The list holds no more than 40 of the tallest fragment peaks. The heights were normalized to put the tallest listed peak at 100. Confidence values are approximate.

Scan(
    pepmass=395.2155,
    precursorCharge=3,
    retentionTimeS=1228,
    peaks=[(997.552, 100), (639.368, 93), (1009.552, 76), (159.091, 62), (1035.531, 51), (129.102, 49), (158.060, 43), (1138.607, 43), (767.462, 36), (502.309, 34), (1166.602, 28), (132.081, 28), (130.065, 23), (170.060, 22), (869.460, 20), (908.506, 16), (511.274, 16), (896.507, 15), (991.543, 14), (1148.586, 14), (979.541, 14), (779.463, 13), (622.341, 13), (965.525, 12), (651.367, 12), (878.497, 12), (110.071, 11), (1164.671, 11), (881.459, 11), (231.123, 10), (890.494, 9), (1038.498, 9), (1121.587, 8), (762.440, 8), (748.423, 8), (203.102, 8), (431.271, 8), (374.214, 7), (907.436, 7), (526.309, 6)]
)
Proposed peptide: WTEKHARQK
Match confidence: firm
Next best: none
Modifications: none
Formula: C52H82N18O14
Precursor error: -0.9 ppm
Share of listed intensity explained: 45%
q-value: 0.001
Organism: Homo sapiens
Precursor neutral mass: 1182.625 Da
Residues whose order the peaks leave open: R7-K9
Peak annotations: y3 at 431.271, y4 at 502.309, y5 at 639.368, y6 at 767.462, y7 at 896.507, y8 at 997.552, y1-H2O at 129.102, y5-NH3 at 622.341, y7-H2O at 878.497, y8-H2O at 979.541, immonium H at 110.071, immonium W at 159.091

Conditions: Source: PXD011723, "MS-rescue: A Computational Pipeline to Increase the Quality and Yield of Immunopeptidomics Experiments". Taxon: Homo sapiens. Experimental condition: strain: Jurkat; material: cells; health: T-cell acute lymphoblastic leukemia; treatment: lysis with Triton X-100; dose: 0.113% (w/v); detergent concentration: high relative to critical micelle concentration; extract: HLA class I immunoprecipitation (W6/32); fraction: pooled even fractions. The peptides were analyzed without enzymatic digestion. Instrument for these spectra: Orbitrap Fusion Lumos.